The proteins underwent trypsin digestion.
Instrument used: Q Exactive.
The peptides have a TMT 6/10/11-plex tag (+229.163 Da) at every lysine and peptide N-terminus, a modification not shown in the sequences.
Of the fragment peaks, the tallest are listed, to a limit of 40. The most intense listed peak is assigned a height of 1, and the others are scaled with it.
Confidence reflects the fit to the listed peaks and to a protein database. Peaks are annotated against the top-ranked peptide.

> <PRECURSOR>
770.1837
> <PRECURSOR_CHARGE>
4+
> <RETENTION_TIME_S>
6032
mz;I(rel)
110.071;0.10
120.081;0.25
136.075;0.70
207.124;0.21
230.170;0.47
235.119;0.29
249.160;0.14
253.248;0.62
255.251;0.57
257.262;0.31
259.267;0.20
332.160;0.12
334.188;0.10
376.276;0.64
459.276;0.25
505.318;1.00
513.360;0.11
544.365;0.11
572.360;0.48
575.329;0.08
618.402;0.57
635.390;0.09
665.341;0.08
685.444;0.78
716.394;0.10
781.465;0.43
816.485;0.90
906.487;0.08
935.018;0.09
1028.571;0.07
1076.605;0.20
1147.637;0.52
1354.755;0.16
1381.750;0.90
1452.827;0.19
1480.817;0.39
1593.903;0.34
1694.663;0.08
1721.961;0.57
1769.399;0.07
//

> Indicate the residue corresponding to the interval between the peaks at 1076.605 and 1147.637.
The observed gap, 71.032, agrees with the residue mass of alanine (A), 71.037.

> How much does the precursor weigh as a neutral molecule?
That works out to 3076.706 Da: (m/z − 1.00728) × 4.

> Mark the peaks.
{"376.276": "y1 +K", "505.318": "y2 +E", "618.402": "y3 +L", "781.465": "y4 +Y", "459.276": "b2 +TQ", "572.360": "b3 +L", "685.444": "b4 +L", "816.485": "b5 +M", "1076.605": "b7 +PY", "1147.637": "b8 +A", "1381.750": "b10 +PH", "1480.817": "b11 +V", "1593.903": "b12 +L", "1721.961": "b13 +Q", "935.018": "b14(2+) +F", "544.365": "a3", "1452.827": "a11", "207.124": "internal PH-CO", "235.119": "internal PH", "332.160": "internal PYA", "334.188": "internal PHV", "575.329": "internal PHVLQ", "665.341": "internal PYAPHV", "110.071": "immonium H", "120.081": "immonium F", "136.075": "immonium Y", "230.170": "tag ion"}

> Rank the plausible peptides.
TQLLMPYAPHVLQFLDSLYLEK (99%)

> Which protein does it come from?
Importin subunit beta-1 (KIW84_070679, A0A9D4ZUS0, Pisum sativum), residues 782 to 803.

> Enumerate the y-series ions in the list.
y1, y2, y3 and y4.

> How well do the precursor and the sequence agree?
Theory gives m/z 770.1842; the error is then -0.7 ppm.